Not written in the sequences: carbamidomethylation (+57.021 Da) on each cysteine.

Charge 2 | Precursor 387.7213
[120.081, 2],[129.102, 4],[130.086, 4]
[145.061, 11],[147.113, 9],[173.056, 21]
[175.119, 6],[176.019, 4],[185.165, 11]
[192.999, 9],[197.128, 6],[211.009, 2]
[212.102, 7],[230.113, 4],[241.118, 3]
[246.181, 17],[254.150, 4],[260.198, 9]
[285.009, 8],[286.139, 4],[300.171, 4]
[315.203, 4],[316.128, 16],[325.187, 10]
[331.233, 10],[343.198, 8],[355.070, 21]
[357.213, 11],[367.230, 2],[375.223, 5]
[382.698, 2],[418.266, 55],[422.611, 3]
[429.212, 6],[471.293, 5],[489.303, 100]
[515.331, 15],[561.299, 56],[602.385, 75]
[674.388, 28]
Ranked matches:
#1 GDIQTLK [70%]
#2 anything else [30%]
Measured neutral mass: 773.428 Da
Assigned peaks: 129.10 = y1-H2O, 130.09 = y1-NH3, 145.06 = a2, 147.11 = y1, 173.06 = b2, 212.10 = internal-QT-H2O, 230.11 = internal-QT, 260.20 = y2, 286.14 = b3, 325.19 = internal-IQT-H2O, 343.20 = internal-IQT, 471.29 = y4-H2O, 489.30 = y4, 602.39 = y5

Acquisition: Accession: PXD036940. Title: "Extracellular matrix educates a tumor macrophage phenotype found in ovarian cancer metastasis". Sampled organism(s): Homo sapiens. Sample details: clinical group: ovarian cancer metastasis; extract: ECM enrichment, urea solubilization, trypsin digest. Enzyme used for proteolysis: trypsin. Source instrument: Q Exactive.